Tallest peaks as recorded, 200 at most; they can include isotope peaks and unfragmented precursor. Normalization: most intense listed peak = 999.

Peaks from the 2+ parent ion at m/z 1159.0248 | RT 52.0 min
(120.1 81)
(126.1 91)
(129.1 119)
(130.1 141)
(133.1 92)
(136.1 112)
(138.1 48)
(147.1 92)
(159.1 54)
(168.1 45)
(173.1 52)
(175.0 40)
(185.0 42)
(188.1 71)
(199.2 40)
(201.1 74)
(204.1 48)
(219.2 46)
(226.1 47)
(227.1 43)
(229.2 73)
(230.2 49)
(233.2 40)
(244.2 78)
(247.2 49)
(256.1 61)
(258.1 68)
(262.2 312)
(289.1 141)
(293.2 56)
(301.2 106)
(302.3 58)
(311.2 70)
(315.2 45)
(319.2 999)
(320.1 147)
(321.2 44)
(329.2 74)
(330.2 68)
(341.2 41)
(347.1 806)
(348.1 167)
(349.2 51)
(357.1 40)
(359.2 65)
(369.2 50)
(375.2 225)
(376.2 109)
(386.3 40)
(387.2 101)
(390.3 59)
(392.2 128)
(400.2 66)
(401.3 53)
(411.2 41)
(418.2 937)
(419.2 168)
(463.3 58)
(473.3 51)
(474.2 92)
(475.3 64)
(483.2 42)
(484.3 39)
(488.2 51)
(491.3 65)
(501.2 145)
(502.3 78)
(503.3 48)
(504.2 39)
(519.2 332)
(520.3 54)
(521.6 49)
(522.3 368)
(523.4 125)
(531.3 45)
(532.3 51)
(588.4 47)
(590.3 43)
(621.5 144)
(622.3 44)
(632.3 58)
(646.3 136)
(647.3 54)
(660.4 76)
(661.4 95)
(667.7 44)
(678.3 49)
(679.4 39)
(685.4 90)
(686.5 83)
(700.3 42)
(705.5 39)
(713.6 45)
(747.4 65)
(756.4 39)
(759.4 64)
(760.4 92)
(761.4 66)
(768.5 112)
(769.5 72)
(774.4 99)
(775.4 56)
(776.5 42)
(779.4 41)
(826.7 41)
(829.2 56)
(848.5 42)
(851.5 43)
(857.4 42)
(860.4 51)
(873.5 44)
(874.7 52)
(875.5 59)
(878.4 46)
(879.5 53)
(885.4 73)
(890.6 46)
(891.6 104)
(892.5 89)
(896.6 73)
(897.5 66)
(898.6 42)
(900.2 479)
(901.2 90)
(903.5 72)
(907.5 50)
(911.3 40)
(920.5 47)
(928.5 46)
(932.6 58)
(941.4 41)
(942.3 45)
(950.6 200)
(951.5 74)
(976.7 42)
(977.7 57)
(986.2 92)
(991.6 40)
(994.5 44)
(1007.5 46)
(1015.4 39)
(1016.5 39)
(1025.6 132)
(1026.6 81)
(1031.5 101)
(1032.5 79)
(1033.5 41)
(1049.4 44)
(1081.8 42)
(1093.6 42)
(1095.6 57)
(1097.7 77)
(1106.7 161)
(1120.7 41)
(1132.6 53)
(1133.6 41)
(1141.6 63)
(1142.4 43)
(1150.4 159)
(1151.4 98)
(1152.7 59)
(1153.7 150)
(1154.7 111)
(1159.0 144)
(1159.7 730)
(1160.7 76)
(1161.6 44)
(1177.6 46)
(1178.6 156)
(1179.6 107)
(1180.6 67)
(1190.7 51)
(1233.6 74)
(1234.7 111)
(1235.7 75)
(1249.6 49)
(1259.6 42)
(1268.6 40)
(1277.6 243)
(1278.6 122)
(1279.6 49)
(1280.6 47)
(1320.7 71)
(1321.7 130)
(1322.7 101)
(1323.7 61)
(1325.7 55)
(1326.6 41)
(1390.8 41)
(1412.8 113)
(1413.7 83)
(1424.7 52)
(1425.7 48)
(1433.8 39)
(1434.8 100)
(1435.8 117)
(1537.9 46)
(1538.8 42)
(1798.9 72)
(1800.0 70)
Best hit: C(cam)WATPSSDSGDKEQFVFIDK
Conf.: confident
PTMs: carbamidomethylation on C1 | Formula: C102H149N25O35S | Bond coverage: 15 of 19 | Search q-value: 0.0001 | Precursor neutral mass: 2316.035 Da | Residues whose order the peaks leave open: C1-W2, P5-D8
Peaks accounted for: immonium F at 120.1 | y1-H2O at 129.1 | y1-NH3 at 130.1 | a1 at 133.1 | y1 at 147.1 | immonium W at 159.1 | y2 at 262.2 | a2 at 319.2 | b2-H2O at 329.2 | b2 at 347.1 | y3 at 375.2 | a3 at 390.3 | b3-H2O at 400.2 | b3 at 418.2 | b3+i at 419.2 | a4 at 491.3 | b4-H2O at 501.2 | b4 at 519.2 | b4+i at 520.3 | y4 at 522.3 | y4+i at 523.4 | y5 at 621.5 | y5+i at 622.3 | b6-H2O at 685.4 | y6 at 768.5 | y6+i at 769.5 | y7-NH3 at 879.5 | y7 at 896.6 | y16(2+) at 900.2 | y17(2+) at 950.6 | y18(2+) at 986.2 | y8 at 1025.6 | y8+i at 1026.6 | b10-H2O at 1031.5 | b10-H2O+i at 1032.5 | b10 at 1049.4 | prec-H2O(2+) at 1150.4 | y9 at 1153.7 | y9+i at 1154.7 | y10 at 1268.6 | y11 at 1325.7 | y11+i at 1326.6 | y12 at 1412.8 | y12+i at 1413.7 | y16 at 1798.9 | y16+i at 1800.0

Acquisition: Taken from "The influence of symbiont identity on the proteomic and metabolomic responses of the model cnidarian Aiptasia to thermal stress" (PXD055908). This one is from Exaiptasia diaphana. Conditions of this sample: material: host tissue fraction (symbionts removed). Enzymatic digestion was performed using trypsin. Recorded with HCD fragmentation (instrument: Orbitrap Fusion Lumos). MS2 resolution: low (0.5 m/z tolerance).